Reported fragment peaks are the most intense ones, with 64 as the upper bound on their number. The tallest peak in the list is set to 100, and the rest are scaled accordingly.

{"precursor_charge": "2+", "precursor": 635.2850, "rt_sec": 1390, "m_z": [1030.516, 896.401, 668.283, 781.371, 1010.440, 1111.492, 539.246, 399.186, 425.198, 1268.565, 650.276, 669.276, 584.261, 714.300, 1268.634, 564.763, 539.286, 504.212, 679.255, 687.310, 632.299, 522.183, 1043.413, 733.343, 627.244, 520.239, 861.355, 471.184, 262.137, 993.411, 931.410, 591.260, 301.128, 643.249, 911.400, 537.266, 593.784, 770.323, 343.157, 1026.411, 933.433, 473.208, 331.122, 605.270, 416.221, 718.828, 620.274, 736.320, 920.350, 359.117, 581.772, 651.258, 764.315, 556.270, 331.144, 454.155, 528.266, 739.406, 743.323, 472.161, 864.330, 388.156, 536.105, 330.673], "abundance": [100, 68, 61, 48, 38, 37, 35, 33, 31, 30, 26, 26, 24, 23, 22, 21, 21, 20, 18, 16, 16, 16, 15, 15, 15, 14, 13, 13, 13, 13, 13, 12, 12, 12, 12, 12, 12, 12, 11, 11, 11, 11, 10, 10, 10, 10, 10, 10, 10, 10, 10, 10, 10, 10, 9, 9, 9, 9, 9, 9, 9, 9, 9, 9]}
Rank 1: SATNDLENYDK - almost certain, 99%
Formula: C52H80N14O23
Precursor error: +2.7 ppm
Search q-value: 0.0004
Stretches of unproven order: S1-A2, D10-K11
Identified fragments:
262.14: y2 +DK
425.20: y3 +Y
539.25: y4 +N
668.28: y5 +E
781.37: y6 +L
896.40: y7 +D
1010.44: y8 +N
1111.49: y9 +T
650.28: y5-H2O
651.26: y5-NH3
993.41: y8-NH3
471.18: b5-H2O
472.16: b5-NH3
584.26: b6-H2O
714.30: b7-NH3
331.12: int(TND)
520.24: int(LENY)
522.18: int(ENYD)

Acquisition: Protein digestion was performed with trypsin. Instrument | timsTOF Pro.